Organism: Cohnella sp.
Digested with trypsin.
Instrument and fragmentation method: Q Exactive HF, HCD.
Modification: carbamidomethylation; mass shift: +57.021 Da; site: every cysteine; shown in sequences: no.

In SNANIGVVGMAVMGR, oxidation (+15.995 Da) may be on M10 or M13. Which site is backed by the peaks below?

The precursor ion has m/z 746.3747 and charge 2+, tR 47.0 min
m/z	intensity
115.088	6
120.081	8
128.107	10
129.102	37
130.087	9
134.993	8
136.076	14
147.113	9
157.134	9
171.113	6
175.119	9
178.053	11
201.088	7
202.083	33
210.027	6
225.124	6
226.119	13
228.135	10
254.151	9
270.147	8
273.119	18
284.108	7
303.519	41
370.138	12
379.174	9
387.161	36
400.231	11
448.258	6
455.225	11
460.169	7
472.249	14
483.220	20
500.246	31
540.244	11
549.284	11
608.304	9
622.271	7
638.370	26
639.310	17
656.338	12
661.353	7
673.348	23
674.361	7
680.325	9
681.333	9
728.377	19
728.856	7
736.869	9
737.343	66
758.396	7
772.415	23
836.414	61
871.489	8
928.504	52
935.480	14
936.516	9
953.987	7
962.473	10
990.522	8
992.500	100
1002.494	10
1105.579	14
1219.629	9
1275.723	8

The peptide is SNANIGVVGMAVM[Oxidation]GR, with the modification on M13. M13, not M10, is consistent with y3 at 379.174 and y5 at 549.284.

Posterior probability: 98%
Matched peaks: int. IG (171.11), y1 (175.12), b2 (202.08), int. NI (228.14), b3 (273.12), b4-NH3 (370.14), y3 (379.17), b4 (387.16), a5 (472.25), b5-NH3 (483.22), b5 (500.25), b6-NH3 (540.24), y5 (549.28), b7-NH3 (639.31), b7 (656.34), y7-CH4SO (673.35), y6 (680.33), y7 (737.34), y8-CH4SO (772.42), y8 (836.41), y10-CH4SO (928.50), y9 (935.48), y10 (992.50), y11 (1105.58), y12 (1219.63)